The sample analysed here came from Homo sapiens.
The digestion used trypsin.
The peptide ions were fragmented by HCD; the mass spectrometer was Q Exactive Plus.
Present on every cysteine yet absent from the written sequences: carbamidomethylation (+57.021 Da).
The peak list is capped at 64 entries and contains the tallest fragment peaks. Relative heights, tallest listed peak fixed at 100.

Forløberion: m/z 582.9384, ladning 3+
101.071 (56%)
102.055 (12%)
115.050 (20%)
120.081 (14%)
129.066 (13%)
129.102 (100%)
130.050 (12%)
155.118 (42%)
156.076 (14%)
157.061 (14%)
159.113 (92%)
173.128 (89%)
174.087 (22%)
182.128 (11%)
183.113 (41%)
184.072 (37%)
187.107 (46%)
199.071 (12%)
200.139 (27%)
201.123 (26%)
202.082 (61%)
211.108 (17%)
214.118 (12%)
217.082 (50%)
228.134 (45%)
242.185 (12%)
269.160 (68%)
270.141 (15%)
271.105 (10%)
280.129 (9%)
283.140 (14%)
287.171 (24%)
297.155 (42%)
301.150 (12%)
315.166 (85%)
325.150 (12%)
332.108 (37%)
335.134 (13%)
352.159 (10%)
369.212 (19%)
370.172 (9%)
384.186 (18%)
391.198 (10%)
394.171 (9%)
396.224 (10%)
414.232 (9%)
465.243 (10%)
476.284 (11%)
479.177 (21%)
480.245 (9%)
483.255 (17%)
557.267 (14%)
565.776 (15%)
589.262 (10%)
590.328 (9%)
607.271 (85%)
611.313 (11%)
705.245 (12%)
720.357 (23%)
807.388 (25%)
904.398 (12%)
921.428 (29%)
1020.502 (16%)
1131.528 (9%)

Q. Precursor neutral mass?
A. It is 1745.793 Da, since (m/z − 1.00728) × 3 gives that value.

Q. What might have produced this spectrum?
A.
- GGSISVQVNSIKFDS[Phospho]E	firm

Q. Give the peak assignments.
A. 705.245 [y5], 115.050 [b2], 202.082 [b3], 315.166 [b4], 130.050 [y1-H2O], 217.082 [y2-H3PO4], 332.108 [y3-H3PO4], 479.177 [y4-H3PO4], 607.271 [y5-H3PO4], 720.357 [y6-H3PO4], 807.388 [y7-H3PO4], 921.428 [y8-H3PO4], 1020.502 [y9-H3PO4], 184.072 [b3-H2O], 297.155 [b4-H2O], 384.186 [b5-H2O], 483.255 [b6-H2O], 611.313 [b7-H2O], 174.087 [a3], 287.171 [a4], 283.140 [internal-VNS-H2O], 301.150 [internal-VNS], 391.198 [internal-KFD], 414.232 [internal-SVQV], 476.284 [internal-SIKF], 101.071 [imm. Q], 102.055 [imm. E], 120.081 [imm. F]

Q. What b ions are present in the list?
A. b2, b3 and b4.

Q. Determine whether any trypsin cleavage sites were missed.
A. The missed-cleavage count is 1, with no cut after K12.

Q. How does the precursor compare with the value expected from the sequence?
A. The calculated value is m/z 582.9364, and the resulting error is +3.5 ppm.